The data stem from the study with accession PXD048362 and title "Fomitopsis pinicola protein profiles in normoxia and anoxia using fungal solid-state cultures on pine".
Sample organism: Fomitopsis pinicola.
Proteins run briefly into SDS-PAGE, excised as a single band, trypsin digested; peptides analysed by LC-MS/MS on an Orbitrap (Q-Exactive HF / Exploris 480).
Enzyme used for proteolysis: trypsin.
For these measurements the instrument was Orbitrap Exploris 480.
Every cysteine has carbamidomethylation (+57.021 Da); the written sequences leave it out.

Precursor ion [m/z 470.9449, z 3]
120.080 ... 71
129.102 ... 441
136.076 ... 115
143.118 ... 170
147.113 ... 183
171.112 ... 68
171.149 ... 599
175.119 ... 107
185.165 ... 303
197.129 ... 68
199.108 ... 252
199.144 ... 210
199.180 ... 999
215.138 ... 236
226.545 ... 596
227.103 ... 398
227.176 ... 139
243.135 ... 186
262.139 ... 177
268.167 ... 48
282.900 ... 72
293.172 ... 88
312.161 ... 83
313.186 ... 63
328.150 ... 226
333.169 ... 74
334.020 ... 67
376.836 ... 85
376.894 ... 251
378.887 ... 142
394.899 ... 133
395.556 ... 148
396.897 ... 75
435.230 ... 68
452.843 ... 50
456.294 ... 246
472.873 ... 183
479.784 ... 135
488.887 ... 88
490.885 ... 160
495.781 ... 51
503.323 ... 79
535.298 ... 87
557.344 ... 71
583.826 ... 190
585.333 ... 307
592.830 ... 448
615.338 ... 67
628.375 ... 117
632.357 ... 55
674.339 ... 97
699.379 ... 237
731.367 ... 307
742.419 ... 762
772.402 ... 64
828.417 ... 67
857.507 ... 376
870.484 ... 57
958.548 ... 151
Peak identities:
* 147.113 = y1+ +K
* 262.139 = y2+ +D
* 503.323 = y4+ +LK
* 632.357 = y5+ +E
* 857.507 = y7+ +PK
* 958.548 = y8+ +T
* 479.784 = y8++
* 592.830 = y10++ +PE
* 395.556 = y10+++
* 227.176 = b2+ +LI
* 129.102 = y1-H2O+
* 615.338 = y5-NH3+
* 535.298 = y9-H2O++
* 583.826 = y10-H2O++
* 199.180 = a2+
* 328.150 = internal-PET
Best candidate: LIPETPKELKDK (99%)
Modifications: none
Chemical formula: C64H111N15O20
Mass error: -0.1 ppm
Share of listed intensity explained: 34%
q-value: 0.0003
Observed mass: 1409.813 Da
Probable co-eluting peptide: VVNATPLAR, 2+, precursor 470.78. Ions: y1+ 175.119, b2+ 199.144, b3+ 313.186, y4+ 456.294, y5+ 557.344, y6+ 628.375, y7+ 742.419